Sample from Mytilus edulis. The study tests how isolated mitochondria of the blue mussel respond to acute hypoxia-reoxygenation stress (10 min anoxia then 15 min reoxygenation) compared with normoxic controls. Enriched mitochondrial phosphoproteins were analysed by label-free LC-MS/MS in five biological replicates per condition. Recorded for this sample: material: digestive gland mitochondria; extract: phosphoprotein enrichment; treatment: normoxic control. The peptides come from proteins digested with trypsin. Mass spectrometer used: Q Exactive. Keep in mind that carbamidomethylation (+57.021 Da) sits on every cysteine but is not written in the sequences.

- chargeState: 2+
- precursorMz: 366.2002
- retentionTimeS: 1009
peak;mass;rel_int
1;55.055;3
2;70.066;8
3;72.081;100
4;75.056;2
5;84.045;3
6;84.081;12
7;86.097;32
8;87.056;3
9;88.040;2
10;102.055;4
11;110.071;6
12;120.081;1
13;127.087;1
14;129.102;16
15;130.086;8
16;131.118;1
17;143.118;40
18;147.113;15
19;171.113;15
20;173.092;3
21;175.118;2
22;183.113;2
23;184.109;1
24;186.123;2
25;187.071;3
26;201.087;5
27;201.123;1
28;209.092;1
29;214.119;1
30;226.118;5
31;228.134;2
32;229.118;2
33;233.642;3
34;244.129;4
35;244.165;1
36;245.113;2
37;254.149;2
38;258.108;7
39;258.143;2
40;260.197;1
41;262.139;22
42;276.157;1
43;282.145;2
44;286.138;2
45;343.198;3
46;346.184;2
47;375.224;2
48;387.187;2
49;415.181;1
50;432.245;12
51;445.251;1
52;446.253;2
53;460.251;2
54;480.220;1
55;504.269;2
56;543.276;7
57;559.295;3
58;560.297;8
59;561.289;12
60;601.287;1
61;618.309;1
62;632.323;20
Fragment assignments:
y(1) +K: 147.113
y(2) +D: 262.139
y(3) +I: 375.224
y(4) +G: 432.245
y(5) +E: 561.289
y(6) +A: 632.323
b(2) +VA: 171.113
y(1)-H2O: 129.102
y(1)-NH3: 130.086
y(2)-H2O: 244.129
y(2)-NH3: 245.113
y(5)-H2O: 543.276
b(3)-H2O: 282.145
a(2): 143.118
int AE-CO: 173.092
int EG: 187.071
int AE: 201.087
int ID-CO: 201.123
int ID: 229.118
int AEG: 258.108
int GID: 286.138
int EGID: 415.181
imm(V): 72.081
imm(E-H2O): 84.045
imm(K-NH3): 84.081
imm(L/I): 86.097
imm(D): 88.040
imm(E): 102.055
Candidate: VAEGIDK - 0.99
Modifications: none; Chemical formula: C31H54N8O12; Monoisotopic mass: 730.3861 Da; Precursor mass error: -0.4 ppm; Matched intensity: 82%; Bond coverage: 6 of 6; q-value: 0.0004; Protein match: Potassium channel subfamily K member 9,Potassium channel subfamily K member 10,Potassium channel subfamily K member 16 (MEDL_19329, A0A8S3RDV3); Observed mass: 730.386 Da; Residues whose order the peaks leave open: none